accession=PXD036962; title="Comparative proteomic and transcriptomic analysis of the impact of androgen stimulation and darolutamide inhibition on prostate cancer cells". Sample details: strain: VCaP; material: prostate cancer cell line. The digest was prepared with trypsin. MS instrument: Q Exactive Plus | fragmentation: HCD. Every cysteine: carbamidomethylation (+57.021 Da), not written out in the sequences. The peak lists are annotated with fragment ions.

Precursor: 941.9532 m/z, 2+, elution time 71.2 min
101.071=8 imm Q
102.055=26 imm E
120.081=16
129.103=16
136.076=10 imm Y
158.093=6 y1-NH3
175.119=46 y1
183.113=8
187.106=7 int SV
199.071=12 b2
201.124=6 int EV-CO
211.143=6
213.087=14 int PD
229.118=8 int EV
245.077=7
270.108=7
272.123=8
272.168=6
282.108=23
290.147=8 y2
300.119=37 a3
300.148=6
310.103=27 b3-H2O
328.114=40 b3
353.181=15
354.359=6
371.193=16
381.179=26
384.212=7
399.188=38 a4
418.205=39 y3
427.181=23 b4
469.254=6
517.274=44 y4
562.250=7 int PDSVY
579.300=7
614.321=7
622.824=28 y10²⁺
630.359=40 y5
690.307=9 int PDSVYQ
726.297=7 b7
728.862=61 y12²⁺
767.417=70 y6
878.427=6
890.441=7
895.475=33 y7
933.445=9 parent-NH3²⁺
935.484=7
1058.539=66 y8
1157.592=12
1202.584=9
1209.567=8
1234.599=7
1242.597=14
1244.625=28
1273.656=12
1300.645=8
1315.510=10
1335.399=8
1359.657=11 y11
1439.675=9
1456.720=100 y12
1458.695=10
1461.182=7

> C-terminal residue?
Residue: arginine (R).

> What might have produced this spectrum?
(pyro)-QSEVPDSVYQHLVQDR - confident, 99%

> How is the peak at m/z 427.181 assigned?
It is b4 at m/z 427.181: the first 4 residues (QSEV), charge 1+.

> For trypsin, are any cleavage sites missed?
None.